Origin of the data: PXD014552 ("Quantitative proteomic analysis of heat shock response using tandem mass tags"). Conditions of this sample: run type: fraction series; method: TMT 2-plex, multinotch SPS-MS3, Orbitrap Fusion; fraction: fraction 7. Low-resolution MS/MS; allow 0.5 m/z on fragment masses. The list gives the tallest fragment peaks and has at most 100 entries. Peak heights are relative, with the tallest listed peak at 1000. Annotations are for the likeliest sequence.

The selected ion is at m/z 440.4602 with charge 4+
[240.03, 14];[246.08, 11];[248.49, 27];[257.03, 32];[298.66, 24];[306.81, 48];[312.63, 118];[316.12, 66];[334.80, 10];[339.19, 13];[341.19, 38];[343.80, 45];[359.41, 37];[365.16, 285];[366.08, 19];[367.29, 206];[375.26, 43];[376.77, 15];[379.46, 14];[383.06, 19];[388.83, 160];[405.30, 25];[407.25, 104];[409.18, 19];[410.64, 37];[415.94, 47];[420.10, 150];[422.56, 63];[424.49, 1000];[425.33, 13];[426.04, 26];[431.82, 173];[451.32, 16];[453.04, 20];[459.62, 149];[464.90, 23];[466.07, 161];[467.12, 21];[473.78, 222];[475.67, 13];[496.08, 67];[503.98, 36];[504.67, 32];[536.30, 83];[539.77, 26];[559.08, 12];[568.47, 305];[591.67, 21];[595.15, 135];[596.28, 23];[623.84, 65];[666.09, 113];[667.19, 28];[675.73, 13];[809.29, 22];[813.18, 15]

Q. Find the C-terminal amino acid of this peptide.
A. Residue: arginine (R).

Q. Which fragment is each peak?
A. y4 at 466.07, y5 at 595.15, y6 at 666.09, y7++ at 407.25, y9++ at 503.98, y10++ at 539.77, y11++ at 568.47, b2 at 496.08, b2++ at 248.49, b3++ at 312.63, b4++ at 341.19, b6 at 809.29, b7++ at 473.78, b8+++ at 365.16, b9+++ at 388.83, b10+++ at 431.82, y4 13C at 467.12, y6 13C at 667.19

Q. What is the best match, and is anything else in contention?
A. (+229.16)-HEQGAGHM(+15.99)AEGYAR
Estimated confidence: near certain, 99%

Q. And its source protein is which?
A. Acetolactate synthase catalytic subunit, mitochondrial (ILV2, P07342), residues 138 to 151.

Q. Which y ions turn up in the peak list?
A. y4, y5, y6, y7, y9, y10 and y11.